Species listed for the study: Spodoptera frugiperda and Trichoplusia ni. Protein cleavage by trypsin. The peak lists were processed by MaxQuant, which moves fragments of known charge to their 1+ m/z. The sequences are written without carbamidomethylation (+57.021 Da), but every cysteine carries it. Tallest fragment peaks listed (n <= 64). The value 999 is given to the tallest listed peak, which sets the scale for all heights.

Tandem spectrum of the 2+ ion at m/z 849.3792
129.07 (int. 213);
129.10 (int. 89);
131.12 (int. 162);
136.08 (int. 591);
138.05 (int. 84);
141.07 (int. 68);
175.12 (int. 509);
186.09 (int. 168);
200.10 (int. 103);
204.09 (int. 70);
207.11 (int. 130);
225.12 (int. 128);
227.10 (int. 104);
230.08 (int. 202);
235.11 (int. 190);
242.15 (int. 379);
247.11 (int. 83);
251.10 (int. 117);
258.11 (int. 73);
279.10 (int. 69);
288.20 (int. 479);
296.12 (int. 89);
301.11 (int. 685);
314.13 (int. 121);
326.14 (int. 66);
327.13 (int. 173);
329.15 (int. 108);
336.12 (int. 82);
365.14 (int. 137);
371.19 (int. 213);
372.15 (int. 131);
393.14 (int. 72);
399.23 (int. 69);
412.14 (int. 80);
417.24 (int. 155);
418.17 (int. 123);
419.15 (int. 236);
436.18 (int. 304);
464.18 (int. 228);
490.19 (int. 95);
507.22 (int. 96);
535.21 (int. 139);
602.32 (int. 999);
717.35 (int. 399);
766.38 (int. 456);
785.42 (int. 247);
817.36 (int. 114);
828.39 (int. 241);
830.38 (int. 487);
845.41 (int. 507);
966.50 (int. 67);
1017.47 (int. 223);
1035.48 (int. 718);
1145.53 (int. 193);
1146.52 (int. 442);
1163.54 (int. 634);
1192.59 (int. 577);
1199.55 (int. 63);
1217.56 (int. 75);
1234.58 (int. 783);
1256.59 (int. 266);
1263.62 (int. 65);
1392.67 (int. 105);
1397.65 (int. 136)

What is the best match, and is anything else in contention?
AGGDYAQW[Trp->Kynurenin]QDGQEIR
Probability correct: 90%

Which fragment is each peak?
y1	175.12
y2	288.20
y3	417.24
y5	602.32
y6	717.35
y7	845.41
y8	1035.48
y9	1163.54
y10	1234.58
y11	1397.65
b2	129.07
b3	186.09
b4	301.11
b5	464.18
b6	535.21
y7-NH3	828.39
y8-H2O	1017.47
y9-H2O	1145.53
y9-NH3	1146.52
y10-NH3	1217.56
a5	436.18
a6	507.22
int AQ	200.10
int YA-CO	207.11
int GGD	230.08
int YA	235.11
int DY-CO	251.10
int QE	258.11
int DY	279.10
int GDY	336.12
int QEI	371.19
int GGDY	393.14
Y immonium	136.08

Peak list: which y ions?
y1, y2, y3, y5, y6, y7, y8, y9, y10 and y11.